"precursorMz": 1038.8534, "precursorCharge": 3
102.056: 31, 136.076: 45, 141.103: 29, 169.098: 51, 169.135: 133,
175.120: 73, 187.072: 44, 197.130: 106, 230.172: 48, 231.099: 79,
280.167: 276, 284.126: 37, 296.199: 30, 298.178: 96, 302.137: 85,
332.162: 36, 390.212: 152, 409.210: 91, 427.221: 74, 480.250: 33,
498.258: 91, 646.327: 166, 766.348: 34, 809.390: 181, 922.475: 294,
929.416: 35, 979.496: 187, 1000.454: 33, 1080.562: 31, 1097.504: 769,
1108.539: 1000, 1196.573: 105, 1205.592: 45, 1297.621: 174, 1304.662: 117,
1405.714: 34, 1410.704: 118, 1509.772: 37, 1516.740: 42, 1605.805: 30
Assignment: [+229.1629]-TAEDYLGEPVTEAVITVPAYFNDSQR
ID confidence: 99%
Formula: C136[13C]4H213N32[15N]O47
Theoretical neutral mass: 3113.5396 Da
Mass error: -0.4 ppm
Intensity explained: 96%
Bond coverage: 18 of 25
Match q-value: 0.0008
Residues the ladder does not order: T1-D4, E12-A13, F21-D23, S24-Q25
Assigned peaks:
ion	m/z
b8+	1108.54
y9+	1097.50
b6+	922.48
PVT-H2O internal	280.17
b7+	979.50
b5+	809.39
y11+	1297.62
b4+	646.33
y3+	390.21
PV-CO internal	169.14
y12+	1410.70
b10+	1304.66
PV internal	197.13
y10+	1196.57
PVT internal	298.18
PVTEA internal	498.26
TEA internal	302.14
TE internal	231.10
EPVT internal	427.22
y1+	175.12
PA internal	169.10
whole tag	230.17
b9+	1205.59
imm Y	136.08
GE internal	187.07
b12-H2O+	1516.74
y13+	1509.77
GEP internal	284.13
PAY internal	332.16
y7+	929.42
b11+	1405.71
y6+	766.35
y8+	1000.45
imm E	102.06
PA-CO internal	141.10

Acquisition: Sample species: Cupriavidus necator H16. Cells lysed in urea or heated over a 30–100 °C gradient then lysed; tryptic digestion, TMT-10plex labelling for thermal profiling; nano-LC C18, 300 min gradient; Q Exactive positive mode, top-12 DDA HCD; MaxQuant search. Conditions of this sample: strain: H16; material: cells. Digestion of the proteins employed trypsin. What were the spectra measured on? Q Exactive. These are deconvoluted peaks, so an ion of higher charge, the precursor included, can appear at its 1+ m/z.